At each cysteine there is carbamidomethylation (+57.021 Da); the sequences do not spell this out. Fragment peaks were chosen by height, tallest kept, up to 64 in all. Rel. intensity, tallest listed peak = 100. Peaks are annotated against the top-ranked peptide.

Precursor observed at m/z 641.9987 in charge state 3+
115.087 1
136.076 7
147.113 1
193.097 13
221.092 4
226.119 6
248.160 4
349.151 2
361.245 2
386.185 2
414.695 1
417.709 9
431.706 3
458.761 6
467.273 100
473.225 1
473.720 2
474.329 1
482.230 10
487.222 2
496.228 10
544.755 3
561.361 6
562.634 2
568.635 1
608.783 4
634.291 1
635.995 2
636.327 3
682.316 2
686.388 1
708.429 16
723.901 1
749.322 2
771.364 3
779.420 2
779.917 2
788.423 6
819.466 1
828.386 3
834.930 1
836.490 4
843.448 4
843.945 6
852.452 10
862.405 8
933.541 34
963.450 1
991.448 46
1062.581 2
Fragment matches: 147.11 y(1) +K, 248.16 y(2) +T, 361.25 y(3) +I, 474.33 y(4) +I, 561.36 y(5) +S, 708.43 y(6) +F, 836.49 y(7) +Q, 933.54 y(8) +P, 467.27 y(8) 2+, 1062.58 y(9) +E, 723.90 y(12) 2+ +RDL, 788.42 y(13) 2+ +E, 852.45 y(14) 2+ +Q, 568.64 y(14) 3+, 221.09 b(2) +GY, 349.15 b(3) +Q, 634.29 b(5) +ER, 749.32 b(6) +D, 862.41 b(7) +L, 431.71 b(7) 2+, 991.45 b(8) +E, 496.23 b(8) 2+, 544.76 b(9) 2+ +P, 608.78 b(10) 2+ +Q, 682.32 b(11) 2+ +F, 819.47 y(7)-NH3, 458.76 y(8)-NH3 2+, 779.42 y(13)-H2O 2+, 843.45 y(14)-H2O 2+, 843.95 y(14)-NH3 2+, 487.22 b(8)-H2O 2+, 193.10 a(2), 963.45 a(8), 636.00 parent-H2O 3+, 636.33 parent-NH3 3+, 226.12 PQ internal, 686.39 PQFSII internal, 136.08 imm Y, 779.92 y(13)-H2O 2+ 13C
Possible peptides: {"GYQERDLEPQFSIITK": "99%"}
Mods: none | Molecular formula: C86H134N22O28 | Theoretical neutral mass: 1922.9738 Da | Error: +0.2 ppm | Cleavages seen: 14 of 15 | Neutral mass: 1922.974 Da | Residues whose order the peaks leave open: G1-Y2

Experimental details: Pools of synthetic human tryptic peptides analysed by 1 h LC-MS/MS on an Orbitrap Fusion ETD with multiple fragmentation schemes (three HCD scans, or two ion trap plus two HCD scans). Recorded for this sample: run type: standard. How were the ions fragmented? By HCD. The peptides are synthetic standards.